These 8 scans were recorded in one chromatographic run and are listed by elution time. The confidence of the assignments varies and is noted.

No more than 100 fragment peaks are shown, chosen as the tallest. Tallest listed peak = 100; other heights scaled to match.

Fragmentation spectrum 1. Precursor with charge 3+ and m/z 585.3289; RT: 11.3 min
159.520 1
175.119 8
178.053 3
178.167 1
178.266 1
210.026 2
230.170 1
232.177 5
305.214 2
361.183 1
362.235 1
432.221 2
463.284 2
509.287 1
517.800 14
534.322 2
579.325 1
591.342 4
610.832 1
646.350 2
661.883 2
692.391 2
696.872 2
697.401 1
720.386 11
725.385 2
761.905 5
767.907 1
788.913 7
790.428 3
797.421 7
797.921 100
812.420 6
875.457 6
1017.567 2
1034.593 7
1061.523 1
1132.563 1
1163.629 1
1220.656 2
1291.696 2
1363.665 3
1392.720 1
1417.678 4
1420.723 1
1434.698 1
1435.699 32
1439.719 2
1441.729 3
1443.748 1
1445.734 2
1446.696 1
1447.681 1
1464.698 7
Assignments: 175.119 (y1); 305.214 (intact tag); 361.183 (y3); 362.235 (b1); 432.221 (y4); 463.284 (b2); 509.287 (y7-NH3^2); 517.800 (y7^2); 534.322 (b3); 579.325 (precursor-H2O^3); 591.342 (b4); 610.832 (y9^2); 646.350 (y10^2); 661.883 (b8^2); 692.391 (a5); 696.872 (y11^2); 697.401 (b9^2); 720.386 (b5); 790.428 (b11^2); 1017.567 (y7-NH3); 1034.593 (y7); 1163.629 (y8); 1220.656 (y9); 1291.696 (y10)
Peptide candidates:
  (tmtpro)-GTAGEP(ox)GK(tmtpro)AGER: medium, 75%

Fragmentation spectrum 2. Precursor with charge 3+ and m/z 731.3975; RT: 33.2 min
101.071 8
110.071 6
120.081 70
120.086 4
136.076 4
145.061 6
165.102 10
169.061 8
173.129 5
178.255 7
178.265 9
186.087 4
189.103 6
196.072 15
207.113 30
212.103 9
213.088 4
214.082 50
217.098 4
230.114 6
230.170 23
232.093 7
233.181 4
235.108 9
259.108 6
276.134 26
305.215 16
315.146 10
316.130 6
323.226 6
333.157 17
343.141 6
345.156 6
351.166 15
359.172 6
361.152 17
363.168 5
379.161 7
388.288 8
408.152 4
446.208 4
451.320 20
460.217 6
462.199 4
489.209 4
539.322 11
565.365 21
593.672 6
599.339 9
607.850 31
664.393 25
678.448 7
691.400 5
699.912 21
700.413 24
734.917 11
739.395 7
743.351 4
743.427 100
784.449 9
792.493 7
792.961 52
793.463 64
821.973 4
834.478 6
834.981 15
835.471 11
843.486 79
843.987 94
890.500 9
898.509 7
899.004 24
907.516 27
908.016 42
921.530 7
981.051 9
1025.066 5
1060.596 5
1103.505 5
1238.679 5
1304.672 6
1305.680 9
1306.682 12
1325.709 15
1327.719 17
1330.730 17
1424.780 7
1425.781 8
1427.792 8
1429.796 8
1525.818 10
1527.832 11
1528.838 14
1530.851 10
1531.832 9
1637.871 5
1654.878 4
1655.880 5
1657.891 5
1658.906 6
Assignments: 101.071 (imm Q); 110.071 (imm H); 120.081 (imm F); 145.061 (b2); 207.113 (SF-CO internal); 212.103 (QT-H2O internal); 214.082 (b3-H2O); 217.098 (SF-H2O internal); 230.114 (QT internal); 232.093 (b3); 235.108 (SF internal); 276.134 (FQ internal); 305.215 (intact tag); 345.156 (SFQ-H2O internal); 351.166 (a4); 361.152 (b4-H2O); 363.168 (SFQ internal); 379.161 (b4); 451.320 (y1); 489.209 (b5-H2O); 539.322 (y6^2); 565.365 (y2); 599.339 (y7-NH3^2); 607.850 (y7^2); 664.393 (y8^2); 678.448 (y3); 691.400 (y9-NH3^2); 699.912 (y9^2); 700.413 (y9^2 iso1); 734.917 (y10-NH3^2); 743.427 (y10^2); 784.449 (y11-NH3^2); 792.493 (y4); 792.961 (y11^2); 793.463 (y11^2 iso1); 834.478 (y12-H2O^2); 843.486 (y12^2); 843.987 (y12^2 iso1); 898.509 (y13-H2O^2); 899.004 (y13-NH3^2); 907.516 (y13^2); 908.016 (y13^2 iso1); 921.530 (y5); 981.051 (y14^2)
Peptide candidates:
  GSSFQTVSALHRENLNK(tmtpro): high, 99%
Calculated mass: 2191.1670 Da
Bond coverage: 15 of 16

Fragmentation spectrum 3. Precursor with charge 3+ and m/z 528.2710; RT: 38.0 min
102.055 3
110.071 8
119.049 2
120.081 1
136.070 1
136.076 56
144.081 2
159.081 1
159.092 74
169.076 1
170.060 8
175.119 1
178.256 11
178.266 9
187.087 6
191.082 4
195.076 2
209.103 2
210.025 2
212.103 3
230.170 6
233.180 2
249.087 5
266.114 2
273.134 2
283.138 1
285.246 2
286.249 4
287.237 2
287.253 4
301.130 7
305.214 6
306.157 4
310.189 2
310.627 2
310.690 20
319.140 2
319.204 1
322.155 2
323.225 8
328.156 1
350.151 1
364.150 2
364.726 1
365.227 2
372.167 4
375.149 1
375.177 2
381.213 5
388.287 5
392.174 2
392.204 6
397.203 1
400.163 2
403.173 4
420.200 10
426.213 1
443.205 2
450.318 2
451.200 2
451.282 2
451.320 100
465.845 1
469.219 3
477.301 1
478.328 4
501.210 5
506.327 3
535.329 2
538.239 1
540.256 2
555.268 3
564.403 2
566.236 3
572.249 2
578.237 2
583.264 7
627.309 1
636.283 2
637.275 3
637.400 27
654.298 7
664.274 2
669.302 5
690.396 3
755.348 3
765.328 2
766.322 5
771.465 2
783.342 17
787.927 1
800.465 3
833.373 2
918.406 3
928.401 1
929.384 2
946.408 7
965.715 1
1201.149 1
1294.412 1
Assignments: 102.055 (imm E); 110.071 (imm H); 136.076 (imm Y); 159.092 (imm W); 195.076 (b2-NH3); 209.103 (AH internal); 212.103 (b2); 266.114 (b3-NH3); 273.134 (HY-CO internal); 283.138 (b3); 301.130 (HY internal); 305.214 (intact tag); 306.157 (PAH internal); 310.690 (y2-NH3^2); 319.140 (b6-NH3^2); 319.204 (y2^2); 322.155 (YW-CO internal); 350.151 (YW internal); 364.150 (YAE internal); 372.167 (AHY internal); 392.174 (b7^2); 392.204 (a4); 403.173 (b4-NH3); 420.200 (b4); 443.205 (AHYA internal); 451.320 (y1); 469.219 (PAHY internal); 501.210 (HYAE internal); 540.256 (PAHYA internal); 555.268 (a5); 566.236 (b5-NH3); 583.264 (b5); 636.283 (b6-H2O); 637.275 (b6-NH3); 637.400 (y2); 654.298 (b6); 669.302 (PAHYAE internal); 755.348 (a7); 765.328 (b7-H2O); 766.322 (b7-NH3); 783.342 (b7); 800.465 (y3); 918.406 (a8); 928.401 (b8-H2O); 929.384 (b8-NH3); 946.408 (b8)
Peptide candidates:
  NPAHYAEYWK(tmtpro): high, 99%
Calculated mass: 1581.7901 Da
Bond coverage: 8 of 9

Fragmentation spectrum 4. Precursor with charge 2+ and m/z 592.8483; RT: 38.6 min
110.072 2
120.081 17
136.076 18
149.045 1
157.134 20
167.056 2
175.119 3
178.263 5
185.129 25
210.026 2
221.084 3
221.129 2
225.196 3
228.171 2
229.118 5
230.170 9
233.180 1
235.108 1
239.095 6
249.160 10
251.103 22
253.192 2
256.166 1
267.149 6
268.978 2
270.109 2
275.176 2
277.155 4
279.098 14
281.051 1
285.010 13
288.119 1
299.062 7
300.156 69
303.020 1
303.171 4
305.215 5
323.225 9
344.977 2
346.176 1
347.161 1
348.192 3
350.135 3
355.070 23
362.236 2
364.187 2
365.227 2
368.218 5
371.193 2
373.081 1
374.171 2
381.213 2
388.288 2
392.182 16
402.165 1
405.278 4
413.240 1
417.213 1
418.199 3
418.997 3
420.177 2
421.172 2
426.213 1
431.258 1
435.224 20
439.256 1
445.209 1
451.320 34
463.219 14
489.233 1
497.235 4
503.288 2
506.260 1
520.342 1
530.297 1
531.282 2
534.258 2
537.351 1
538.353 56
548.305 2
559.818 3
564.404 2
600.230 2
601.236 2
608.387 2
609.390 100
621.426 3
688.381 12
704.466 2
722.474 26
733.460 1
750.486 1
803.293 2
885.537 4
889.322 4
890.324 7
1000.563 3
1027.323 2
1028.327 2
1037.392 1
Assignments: 136.076 (imm Y); 157.134 (a2); 185.129 (b2); 229.118 (LD internal); 249.160 (YI-CO internal); 251.103 (DY-CO internal); 277.155 (YI internal); 279.098 (DY internal); 300.156 (b3); 305.215 (intact tag); 348.192 (YIA internal); 392.182 (LDY internal); 435.224 (a4); 445.209 (b4-H2O); 451.320 (y1); 463.219 (b4); 520.342 (y2-H2O); 538.353 (y2); 609.390 (y3); 704.466 (y4-H2O); 722.474 (y4); 885.537 (y5); 1000.563 (y6)
Peptide candidates:
  ALDYIASK(tmtpro): high, 99%
Calculated mass: 1183.6773 Da
Bond coverage: 6 of 7

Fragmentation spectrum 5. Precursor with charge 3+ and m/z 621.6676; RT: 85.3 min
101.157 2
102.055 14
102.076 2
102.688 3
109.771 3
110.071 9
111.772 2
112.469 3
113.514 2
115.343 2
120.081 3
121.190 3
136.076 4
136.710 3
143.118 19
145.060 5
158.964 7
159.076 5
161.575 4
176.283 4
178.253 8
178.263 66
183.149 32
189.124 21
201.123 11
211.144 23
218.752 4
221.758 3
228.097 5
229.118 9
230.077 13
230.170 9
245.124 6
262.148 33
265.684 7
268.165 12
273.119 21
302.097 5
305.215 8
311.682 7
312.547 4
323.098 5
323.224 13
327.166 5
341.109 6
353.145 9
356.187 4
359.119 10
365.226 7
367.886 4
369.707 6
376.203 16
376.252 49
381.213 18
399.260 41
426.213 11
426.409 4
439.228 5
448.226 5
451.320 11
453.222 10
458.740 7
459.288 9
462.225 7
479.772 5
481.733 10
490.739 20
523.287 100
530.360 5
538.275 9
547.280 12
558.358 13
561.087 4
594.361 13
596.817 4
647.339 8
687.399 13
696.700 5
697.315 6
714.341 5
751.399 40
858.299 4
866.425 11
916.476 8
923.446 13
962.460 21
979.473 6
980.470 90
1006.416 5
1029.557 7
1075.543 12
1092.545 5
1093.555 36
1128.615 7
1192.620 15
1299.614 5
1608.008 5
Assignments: 102.055 (imm E); 189.124 (y2); 230.077 (N(deam)GG internal); 268.165 (PLG internal); 273.119 (TGN internal); 302.097 (EN(deam)G internal); 305.215 (intact tag); 359.119 (EN(deam)GG internal); 376.252 (b1); 399.260 (y4); 459.288 (b2-CH4SO); 523.287 (b2); 558.358 (b3-CH4SO); 594.361 (a3); 687.399 (b4-CH4SO); 751.399 (b4); 866.425 (b5); 916.476 (b7-CH4SO); 923.446 (b6); 962.460 (b7-H2O); 980.470 (b7); 1029.557 (b8-CH4SO); 1075.543 (b8-H2O); 1093.555 (b8); 1192.620 (b9)
Peptide candidates:
  (tmtpro)-AM(ox)VEN(deam)GGLVTGNPLGI: high, 99%
Calculated mass: 1861.9780 Da
Bond coverage: 10 of 15

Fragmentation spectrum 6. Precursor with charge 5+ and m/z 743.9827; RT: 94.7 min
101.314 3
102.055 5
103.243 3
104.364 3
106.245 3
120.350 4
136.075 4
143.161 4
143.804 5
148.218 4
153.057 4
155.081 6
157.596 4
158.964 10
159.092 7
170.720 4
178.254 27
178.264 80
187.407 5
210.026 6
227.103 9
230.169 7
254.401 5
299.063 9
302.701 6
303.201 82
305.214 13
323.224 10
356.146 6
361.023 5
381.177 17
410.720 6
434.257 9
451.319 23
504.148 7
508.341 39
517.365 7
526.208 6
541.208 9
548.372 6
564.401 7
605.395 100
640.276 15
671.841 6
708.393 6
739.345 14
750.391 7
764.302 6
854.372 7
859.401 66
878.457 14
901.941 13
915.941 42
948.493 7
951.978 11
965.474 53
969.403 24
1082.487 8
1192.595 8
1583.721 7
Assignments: 102.055 (imm E); 155.081 (PG internal); 159.092 (imm W); 227.103 (PE internal); 303.201 (y3^2); 305.214 (intact tag); 381.177 (PGPE internal); 434.257 (b1); 451.319 (y1); 508.341 (y2); 526.208 (LC(cam)HD internal); 541.208 (PGPEC(cam) internal); 605.395 (y3); 640.276 (PGPEC(cam)V internal); 750.391 (b5); 859.401 (b12^2); 878.457 (b6); 915.941 (b13^2); 965.474 (b14^2); 1192.595 (b8)
Peptide candidates:
  (tmtpro)-EASTGQWQLC(cam)HDLVPGPEC(cam)VVDDLVPGK(tmtpro) via the M+1 peak: fairly high, 90%
Calculated mass: 3713.8679 Da
Bond coverage: 10 of 27

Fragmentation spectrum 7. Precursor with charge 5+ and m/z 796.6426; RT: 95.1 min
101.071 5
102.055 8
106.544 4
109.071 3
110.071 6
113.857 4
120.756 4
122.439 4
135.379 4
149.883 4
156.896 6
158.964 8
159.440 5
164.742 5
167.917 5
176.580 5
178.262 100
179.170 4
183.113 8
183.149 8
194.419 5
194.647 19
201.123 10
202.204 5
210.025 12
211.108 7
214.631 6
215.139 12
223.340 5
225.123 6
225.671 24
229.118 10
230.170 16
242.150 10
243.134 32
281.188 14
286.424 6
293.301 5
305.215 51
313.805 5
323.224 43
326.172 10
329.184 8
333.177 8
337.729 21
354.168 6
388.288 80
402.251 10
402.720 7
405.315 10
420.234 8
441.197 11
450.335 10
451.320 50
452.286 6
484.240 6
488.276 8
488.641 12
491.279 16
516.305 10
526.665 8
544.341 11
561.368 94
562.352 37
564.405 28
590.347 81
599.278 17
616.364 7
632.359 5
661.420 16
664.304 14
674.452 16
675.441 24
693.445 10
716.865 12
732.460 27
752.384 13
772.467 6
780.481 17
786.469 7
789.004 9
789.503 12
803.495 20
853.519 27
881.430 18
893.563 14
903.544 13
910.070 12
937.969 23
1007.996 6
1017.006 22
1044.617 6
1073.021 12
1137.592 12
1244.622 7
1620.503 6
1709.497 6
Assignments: 101.071 (imm Q); 102.055 (imm E); 110.071 (imm H); 281.188 (b2^2); 305.215 (intact tag); 329.184 (LQS internal); 337.729 (b3^2); 402.251 (b4^2); 405.315 (a1); 451.320 (y1); 488.641 (b7^3); 516.305 (b6^2); 544.341 (b2-NH3); 561.368 (b2); 661.420 (VEK(tmtpro) internal); 674.452 (b3); 675.441 (EK(tmtpro)L internal); 716.865 (y10^2); 732.460 (b7^2); 752.384 (y11^2); 780.481 (b8-NH3^2); 786.469 (b4-NH3); 789.004 (b8^2); 789.503 (b8^2 iso1); 803.495 (b4); 853.519 (b9^2); 881.430 (y13^2); 910.070 (b10^2); 937.969 (y14^2); 1007.996 (y16-H2O^2); 1017.006 (y16^2); 1044.617 (b13-NH3^2)
Peptide candidates:
  K(tmtpro)QLEVEK(tmtpro)LELQSALEEAEASLEHEEGK(tmtpro): fairly high, 90%
  (tmtpro)-KQLEVEK(tmtpro)LELQSALEEAEASLEHEEGK(tmtpro): very low, 5%
The fragments leave the site open.
Calculated mass: 3978.1619 Da
Bond coverage: 14 of 26

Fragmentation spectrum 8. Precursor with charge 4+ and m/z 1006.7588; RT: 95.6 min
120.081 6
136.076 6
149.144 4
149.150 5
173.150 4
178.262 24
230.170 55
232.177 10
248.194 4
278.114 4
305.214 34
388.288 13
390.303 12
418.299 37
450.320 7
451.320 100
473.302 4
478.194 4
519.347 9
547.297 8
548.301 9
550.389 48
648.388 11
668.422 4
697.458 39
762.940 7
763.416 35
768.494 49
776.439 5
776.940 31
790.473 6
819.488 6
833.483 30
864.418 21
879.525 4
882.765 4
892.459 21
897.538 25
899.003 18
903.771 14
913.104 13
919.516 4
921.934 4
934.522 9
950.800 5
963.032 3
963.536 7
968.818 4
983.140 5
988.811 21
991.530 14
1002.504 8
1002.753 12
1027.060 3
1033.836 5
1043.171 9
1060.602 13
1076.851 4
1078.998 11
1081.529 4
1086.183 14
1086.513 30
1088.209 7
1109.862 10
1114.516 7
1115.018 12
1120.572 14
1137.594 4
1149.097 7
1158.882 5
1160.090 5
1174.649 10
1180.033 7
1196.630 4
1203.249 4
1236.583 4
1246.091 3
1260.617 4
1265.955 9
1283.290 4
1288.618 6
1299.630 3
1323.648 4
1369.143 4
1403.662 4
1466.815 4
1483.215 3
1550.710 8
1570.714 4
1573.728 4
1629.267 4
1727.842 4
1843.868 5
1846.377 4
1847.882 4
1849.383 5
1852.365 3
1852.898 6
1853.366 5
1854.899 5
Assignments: -
Peptide candidates: no confident match

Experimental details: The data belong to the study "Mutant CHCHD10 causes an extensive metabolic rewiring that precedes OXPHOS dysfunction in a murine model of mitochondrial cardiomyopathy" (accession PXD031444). Biological source: Mus musculus. Digestion was done with trypsin. For these measurements the instrument was Orbitrap Fusion Lumos and fragmentation was done by HCD.